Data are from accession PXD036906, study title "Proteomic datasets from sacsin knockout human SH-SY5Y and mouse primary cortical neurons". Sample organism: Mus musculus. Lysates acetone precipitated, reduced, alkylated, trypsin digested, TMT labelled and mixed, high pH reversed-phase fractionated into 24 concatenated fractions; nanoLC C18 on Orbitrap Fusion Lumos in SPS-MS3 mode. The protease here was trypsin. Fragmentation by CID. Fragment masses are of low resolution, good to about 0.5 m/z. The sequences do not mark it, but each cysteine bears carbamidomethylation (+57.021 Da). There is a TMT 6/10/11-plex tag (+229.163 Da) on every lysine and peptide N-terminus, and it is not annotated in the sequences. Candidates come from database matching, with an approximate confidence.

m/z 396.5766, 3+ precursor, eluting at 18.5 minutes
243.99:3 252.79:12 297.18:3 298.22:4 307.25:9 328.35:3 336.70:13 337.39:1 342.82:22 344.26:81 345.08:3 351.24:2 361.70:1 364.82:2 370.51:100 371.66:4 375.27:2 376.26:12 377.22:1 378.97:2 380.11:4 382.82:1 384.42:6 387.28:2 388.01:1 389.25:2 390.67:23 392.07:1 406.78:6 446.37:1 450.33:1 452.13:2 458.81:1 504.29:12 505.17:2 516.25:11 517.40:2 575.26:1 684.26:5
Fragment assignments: 376.26 [y1 +K] | 504.29 [y2 +Q] | 252.79 [y2^2+] | 336.70 [y4^2+ +PA] | 380.11 [y5^2+ +S] | 516.25 [b4] | 307.25 [b5^2+ +P] | 684.26 [b6 +A] | 342.82 [b6^2+] | 298.22 [b5-18^2+] | 390.67 [precursor-18^3+] | 377.22 [y1 isotope] | 505.17 [y2 isotope] | 517.40 [b4 isotope]
Peptide matches: {"GAASPAQK": "99%"}
PTMs: only the fixed ones
Chemical formula: C46[13C]8H92N12[15N]2O15
Calculated monoisotopic mass: 1186.7076 Da
Error: +0.3 ppm
Explained intensity: 36%
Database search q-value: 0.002
Protein match: Microtubule-associated protein tau (Mapt, P10637)
Organism: Mus musculus
Neutral mass: 1186.708 Da